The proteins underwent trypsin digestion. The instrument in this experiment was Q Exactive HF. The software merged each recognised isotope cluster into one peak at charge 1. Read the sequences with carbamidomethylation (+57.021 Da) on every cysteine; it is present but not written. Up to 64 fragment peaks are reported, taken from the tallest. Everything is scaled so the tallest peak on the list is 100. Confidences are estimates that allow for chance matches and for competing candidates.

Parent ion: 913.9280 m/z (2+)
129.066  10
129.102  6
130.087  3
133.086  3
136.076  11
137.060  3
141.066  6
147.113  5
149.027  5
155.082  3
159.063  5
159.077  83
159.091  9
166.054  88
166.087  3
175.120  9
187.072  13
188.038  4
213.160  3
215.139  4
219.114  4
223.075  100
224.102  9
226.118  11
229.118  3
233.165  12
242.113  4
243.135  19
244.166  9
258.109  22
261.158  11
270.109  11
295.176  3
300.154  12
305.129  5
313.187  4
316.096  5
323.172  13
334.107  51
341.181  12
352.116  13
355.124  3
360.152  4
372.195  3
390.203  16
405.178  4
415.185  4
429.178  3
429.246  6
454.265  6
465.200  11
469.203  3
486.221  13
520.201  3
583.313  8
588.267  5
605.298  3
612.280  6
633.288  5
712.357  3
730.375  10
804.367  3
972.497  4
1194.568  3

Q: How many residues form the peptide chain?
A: It contains 17 residues.

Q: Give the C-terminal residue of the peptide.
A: Residue: methionine (M).

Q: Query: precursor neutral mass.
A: Result 1825.841 Da; calc: (m/z − 1.00728) × 2.

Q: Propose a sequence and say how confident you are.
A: {"AGELDFPGSVLEFLEGM(ox)": 0.99}

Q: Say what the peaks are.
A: b2 (129.07), internal PG (155.08), y2-CH4SO (159.08), y1 (166.05), internal GE (187.07), internal VL (213.16), internal EL-CO (215.14), y2 (223.08), internal PGS-H2O (224.10), internal LD (229.12), internal FL-CO (233.17), internal PGS (242.11), internal EL (243.14), b3 (258.11), internal FL (261.16), internal GEL (300.15), y3-H2O (334.11), internal PGSV (341.18), y3 (352.12), internal LEF-H2O (372.20), internal LEF (390.20), internal GELD (415.19), internal PGSVL (454.27), y4 (465.20), b5 (486.22), internal PGSVLE (583.31), a6 (605.30), y5 (612.28), b6 (633.29), y11 (1194.57)

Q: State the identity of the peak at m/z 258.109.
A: The signal at m/z 258.109 is annotated b3: the first 3 residues (AGE), charge 1+.

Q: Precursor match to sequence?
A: The computed m/z is 913.9295; the error is therefore -1.6 ppm.